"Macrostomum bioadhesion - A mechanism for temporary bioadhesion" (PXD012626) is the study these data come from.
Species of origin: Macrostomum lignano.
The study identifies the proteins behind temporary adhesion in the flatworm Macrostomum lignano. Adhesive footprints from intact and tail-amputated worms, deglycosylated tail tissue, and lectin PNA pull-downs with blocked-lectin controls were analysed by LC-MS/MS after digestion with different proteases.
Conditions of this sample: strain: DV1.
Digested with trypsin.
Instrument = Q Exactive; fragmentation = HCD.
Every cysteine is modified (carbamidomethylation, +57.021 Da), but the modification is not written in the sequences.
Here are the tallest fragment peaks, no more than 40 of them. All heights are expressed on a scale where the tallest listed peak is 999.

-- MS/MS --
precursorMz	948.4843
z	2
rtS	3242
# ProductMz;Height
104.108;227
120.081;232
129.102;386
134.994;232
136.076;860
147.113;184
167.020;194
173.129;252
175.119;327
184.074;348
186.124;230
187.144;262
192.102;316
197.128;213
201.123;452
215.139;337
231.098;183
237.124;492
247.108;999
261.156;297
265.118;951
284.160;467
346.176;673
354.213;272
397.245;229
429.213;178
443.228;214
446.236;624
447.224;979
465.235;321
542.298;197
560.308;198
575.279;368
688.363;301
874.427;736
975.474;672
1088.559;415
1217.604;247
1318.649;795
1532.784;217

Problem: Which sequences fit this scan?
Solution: YTVTITELTGELENANK
Est. probability: 99%

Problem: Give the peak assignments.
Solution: 129.102 = y1-H2O, 136.076 = Imm-Y, 147.113 = y1, 173.129 = internal-TV-CO, 187.144 = internal-TI-CO, 197.128 = internal-TI-H2O, 201.123 = internal-TV, 215.139 = internal-TI, 231.098 = internal-TE, 237.124 = a2, 247.108 = b2-H2O, 261.156 = y2, 265.118 = b2, 346.176 = b3-H2O, 429.213 = y4-NH3, 446.236 = y4, 447.224 = b4-H2O, 465.235 = b4, 560.308 = b5-H2O, 575.279 = y5, 688.363 = y6, 874.427 = y8, 975.474 = y9, 1088.559 = y10, 1217.604 = y11, 1318.649 = y12, 1532.784 = y14